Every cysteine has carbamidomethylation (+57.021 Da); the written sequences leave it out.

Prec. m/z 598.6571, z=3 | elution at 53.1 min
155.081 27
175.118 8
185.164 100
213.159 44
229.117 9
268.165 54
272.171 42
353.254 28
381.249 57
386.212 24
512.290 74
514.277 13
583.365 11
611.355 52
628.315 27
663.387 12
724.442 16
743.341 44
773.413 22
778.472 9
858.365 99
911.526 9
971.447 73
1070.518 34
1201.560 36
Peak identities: 155.081: PG internal; 175.118: y1; 185.164: a2; 213.159: b2; 229.117: LD internal; 268.165: IPG internal; 272.171: y2; 381.249: IPGL internal; 386.212: y3; 512.290: PGLLM internal; 514.277: y4; 611.355: PGLLMV internal; 628.315: y5; 724.442: b7; 743.341: y6; 858.365: y7; 971.447: y8; 1070.518: y9; 1201.560: y10
Ranking: {"VIPGLLMVLDDNQNPR": 0.99}
Molecular formula: C78H132N22O24S
Error: -0.6 ppm
Intensity explained: 90%
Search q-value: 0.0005
Observed mass: 1792.949 Da
Order not shown by the fragments: V1-I2, P3-L6

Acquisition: Comparative proteomics of salivary glands from two phytophagous stink bugs, the invasive brown marmorated stink bug and the native southern green stink bug, to characterise salivary proteins potentially involved in plant-insect interactions. Salivary glands were dissected from mature females of each species and analysed by LC-MS/MS. Sample conditions: material: salivary glands (mature females); extract: soluble protein, trypsin digest. Proteins were cut into peptides with trypsin. The mass spectrometer was Q Exactive Plus.